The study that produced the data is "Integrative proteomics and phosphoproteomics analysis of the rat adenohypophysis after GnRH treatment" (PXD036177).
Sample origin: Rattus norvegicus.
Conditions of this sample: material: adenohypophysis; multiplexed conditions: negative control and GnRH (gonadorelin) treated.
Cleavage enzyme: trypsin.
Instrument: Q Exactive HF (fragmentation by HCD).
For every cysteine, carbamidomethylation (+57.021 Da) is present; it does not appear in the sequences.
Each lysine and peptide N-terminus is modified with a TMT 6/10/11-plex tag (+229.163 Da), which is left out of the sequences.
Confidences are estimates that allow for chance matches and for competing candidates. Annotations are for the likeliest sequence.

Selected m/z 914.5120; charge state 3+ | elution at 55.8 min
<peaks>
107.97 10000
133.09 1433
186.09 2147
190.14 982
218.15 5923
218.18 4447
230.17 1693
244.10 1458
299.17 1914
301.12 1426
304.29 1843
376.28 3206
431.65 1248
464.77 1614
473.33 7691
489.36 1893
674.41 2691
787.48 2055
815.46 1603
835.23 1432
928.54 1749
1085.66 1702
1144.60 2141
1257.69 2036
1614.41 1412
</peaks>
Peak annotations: 376.28 = y1 +K, 473.33 = y2 +P, 674.41 = y4 +SN, 787.48 = y5 +L, 1085.66 = y8 +GQL, 815.46 = b5, 928.54 = b6 +L, 1144.60 = b8 +SE, 1257.69 = b9 +I, 299.17 = int IGQ, 301.12 = int GQD, 230.17 = intact tag
Sequence: QTLDQLSEIGQDVGQLLSNPK (confidence 0.90)
Matched intensity: 45%; Backbone bonds with an ion: 9 of 20; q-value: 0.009; Residues the ladder does not order: Q1-Q5, S7-E8, G10-V13, G14-L16, S18-N19